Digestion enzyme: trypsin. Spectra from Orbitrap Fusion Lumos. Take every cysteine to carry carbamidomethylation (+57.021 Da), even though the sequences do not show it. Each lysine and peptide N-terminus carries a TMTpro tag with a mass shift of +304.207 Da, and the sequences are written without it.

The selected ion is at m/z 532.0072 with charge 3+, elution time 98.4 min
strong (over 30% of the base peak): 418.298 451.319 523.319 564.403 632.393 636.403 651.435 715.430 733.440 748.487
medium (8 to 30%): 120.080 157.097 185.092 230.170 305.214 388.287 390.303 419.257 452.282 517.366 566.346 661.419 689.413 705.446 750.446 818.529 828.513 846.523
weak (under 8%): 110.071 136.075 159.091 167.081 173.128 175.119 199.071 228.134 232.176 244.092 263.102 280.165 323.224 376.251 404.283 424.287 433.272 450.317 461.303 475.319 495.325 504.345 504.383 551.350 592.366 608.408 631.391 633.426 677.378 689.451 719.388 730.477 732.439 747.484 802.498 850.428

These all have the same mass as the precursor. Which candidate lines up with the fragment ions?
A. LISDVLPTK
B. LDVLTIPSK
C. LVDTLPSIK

LVDTLPSIK, listed as C.

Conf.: 0.99
Identified fragments:
| m/z | ion |
|---|---|
| 451.319 | y1 |
| 564.403 | y2 |
| 651.435 | y3 |
| 748.487 | y4 |
| 418.298 | b1 |
| 517.366 | b2 |
| 632.393 | b3 |
| 733.440 | b4 |
| 846.523 | b5 |
| 633.426 | y3-H2O |
| 730.477 | y4-H2O |
| 715.430 | b4-H2O |
| 828.513 | b5-H2O |
| 390.303 | a1 |
| 705.446 | a4 |
| 818.529 | a5 |
| 157.097 | internal-PS-CO |
| 167.081 | internal-PS-H2O |
| 185.092 | internal-PS |
| 305.214 | tag ion |